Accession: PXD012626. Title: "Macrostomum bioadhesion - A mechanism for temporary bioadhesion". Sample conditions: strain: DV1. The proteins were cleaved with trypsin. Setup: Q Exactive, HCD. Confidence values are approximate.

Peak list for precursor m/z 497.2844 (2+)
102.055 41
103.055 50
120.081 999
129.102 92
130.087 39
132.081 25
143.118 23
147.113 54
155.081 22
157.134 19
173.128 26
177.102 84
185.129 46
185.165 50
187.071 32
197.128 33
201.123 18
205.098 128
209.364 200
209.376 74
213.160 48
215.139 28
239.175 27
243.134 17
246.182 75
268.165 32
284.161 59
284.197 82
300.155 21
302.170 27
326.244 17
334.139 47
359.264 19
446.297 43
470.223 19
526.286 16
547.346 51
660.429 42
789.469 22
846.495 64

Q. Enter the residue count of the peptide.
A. Its length is 9 residues.

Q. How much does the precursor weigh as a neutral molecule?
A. Subtract 1.00728 from the m/z and multiply the result by 2: 992.554 Da.

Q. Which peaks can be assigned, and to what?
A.
102.06 → E immonium
120.08 → F immonium
129.10 → y1-H2O
130.09 → y1-NH3
147.11 → y1
173.13 → int SI-CO
177.10 → a2
185.17 → int IV-CO
187.07 → int GE
201.12 → int SI
205.10 → b2
213.16 → int IV
215.14 → y4-NH3++
243.13 → int EL
246.18 → y2
284.16 → int LTS-H2O
300.16 → int GEL
302.17 → int LTS
334.14 → b3
359.26 → y3
446.30 → y4
547.35 → y5
660.43 → y6
789.47 → y7
846.50 → y8

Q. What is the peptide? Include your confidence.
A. FGELTSIVK (0.99)

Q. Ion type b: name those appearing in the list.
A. b2 and b3.

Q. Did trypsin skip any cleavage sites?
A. No, none.

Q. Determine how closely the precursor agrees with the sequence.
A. Against the calculated m/z of 497.2844, the error is 0.0 ppm.